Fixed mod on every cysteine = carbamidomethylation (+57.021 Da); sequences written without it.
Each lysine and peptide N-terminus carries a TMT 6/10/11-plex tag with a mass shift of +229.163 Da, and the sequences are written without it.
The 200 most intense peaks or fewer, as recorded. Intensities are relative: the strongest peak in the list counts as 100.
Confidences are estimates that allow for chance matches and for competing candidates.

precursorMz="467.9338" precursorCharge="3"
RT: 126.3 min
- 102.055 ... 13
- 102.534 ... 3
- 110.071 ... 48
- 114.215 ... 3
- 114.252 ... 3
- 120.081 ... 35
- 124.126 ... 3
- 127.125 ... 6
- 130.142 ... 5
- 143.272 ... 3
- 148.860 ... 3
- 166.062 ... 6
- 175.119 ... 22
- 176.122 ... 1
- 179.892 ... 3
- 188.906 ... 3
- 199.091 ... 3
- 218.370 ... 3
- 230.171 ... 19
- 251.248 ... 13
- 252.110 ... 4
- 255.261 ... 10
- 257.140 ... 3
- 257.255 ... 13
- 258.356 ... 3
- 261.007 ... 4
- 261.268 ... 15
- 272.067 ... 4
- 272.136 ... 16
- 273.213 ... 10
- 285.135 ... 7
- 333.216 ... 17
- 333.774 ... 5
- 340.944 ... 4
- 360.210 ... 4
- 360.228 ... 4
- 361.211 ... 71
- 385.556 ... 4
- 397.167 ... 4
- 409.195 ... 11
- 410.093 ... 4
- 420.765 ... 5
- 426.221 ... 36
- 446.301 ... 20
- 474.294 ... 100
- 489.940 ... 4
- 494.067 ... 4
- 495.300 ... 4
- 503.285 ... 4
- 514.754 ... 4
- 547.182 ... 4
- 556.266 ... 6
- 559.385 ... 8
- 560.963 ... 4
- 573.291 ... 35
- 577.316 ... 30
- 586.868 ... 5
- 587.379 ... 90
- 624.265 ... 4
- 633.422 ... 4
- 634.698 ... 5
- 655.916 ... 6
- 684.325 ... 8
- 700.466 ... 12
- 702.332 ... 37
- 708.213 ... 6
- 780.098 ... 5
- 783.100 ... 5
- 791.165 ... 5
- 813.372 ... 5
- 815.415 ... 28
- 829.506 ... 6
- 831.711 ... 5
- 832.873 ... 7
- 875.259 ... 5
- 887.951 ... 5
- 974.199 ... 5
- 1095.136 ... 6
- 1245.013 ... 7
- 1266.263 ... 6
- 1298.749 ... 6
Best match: MILLEFHNR
Chance of being right: 99%
Modifications: only the fixed ones
Chemical formula: C61[13C]4H105N16[15N]O15S
Monoisotopic mass: 1400.7801 Da
Protein match: Arp2/3 complex 34 kDa subunit (MGAL_10B049048, A0A8B6CTE1)
Order not shown by the fragments: H7-N8
Peak labels: 175.12 is y1 +R | 426.22 is y3 +HN | 573.29 is y4 +F | 702.33 is y5 +E | 815.42 is y6 +L | 361.21 is b1 +M | 474.29 is b2 +I | 587.38 is b3 +L | 700.47 is b4 +L | 829.51 is b5 +E | 272.14 is y2-NH3 | 409.20 is y3-NH3 | 556.27 is y4-NH3 | 684.33 is y5-H2O | 333.22 is a1 | 446.30 is a2 | 559.39 is a3 | 252.11 is int(HN) | 257.14 is int(FH-CO) | 285.14 is int(FH) | 503.29 is int(LLEF) | 102.06 is immonium E | 110.07 is immonium H | 120.08 is immonium F | 230.17 is whole tag | 127.13 is reporter | 130.14 is reporter | 176.12 is y1 13C

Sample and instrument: The sample material stems from Mytilus galloprovincialis. The sample: run type: fraction series; material: gills; mixed conditions: control, solvent control (acetone) and TDCPP 10 µg/L at 7 and 28 days; extract: high pH reversed-phase peptide fraction; fraction: fraction 7. The digesting enzyme was trypsin. The spectra were recorded on LTQ Orbitrap Elite.